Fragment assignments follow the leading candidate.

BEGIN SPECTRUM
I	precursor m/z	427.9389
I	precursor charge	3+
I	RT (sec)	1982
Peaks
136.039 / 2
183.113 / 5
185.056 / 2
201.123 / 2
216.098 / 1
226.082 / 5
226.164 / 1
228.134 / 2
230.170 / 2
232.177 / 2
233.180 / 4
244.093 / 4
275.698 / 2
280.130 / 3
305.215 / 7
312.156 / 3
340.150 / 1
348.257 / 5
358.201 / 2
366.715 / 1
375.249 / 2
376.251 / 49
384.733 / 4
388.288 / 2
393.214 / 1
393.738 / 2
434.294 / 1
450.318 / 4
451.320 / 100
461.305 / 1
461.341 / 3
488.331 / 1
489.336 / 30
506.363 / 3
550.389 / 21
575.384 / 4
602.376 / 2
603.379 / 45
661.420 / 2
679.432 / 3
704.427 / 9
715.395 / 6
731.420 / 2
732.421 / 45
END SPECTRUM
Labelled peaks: {"y1": 451.320, "y1++": 226.164, "y2": 550.389, "y2++": 275.698, "b1": 376.251, "b2": 489.336, "b5": 732.421, "y1-NH3": 434.294, "y4-H2O": 704.427, "a1": 348.257, "a2": 461.341, "internal-ADG": 244.093, "cleaved tag": 305.215}
Match: (tmtpro)-AIADGVK(tmtpro) (confidence 65%)
Precursor neutral mass: 1280.795 Da

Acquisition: The sample derives from Mus musculus. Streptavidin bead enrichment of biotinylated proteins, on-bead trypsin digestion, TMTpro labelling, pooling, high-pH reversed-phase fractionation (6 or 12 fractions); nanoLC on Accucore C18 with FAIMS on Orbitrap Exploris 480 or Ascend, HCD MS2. The sample: extract: streptavidin-enriched biotinylated proteins; fraction: fraction 6. Digested with trypsin. Precursors were fragmented using HCD.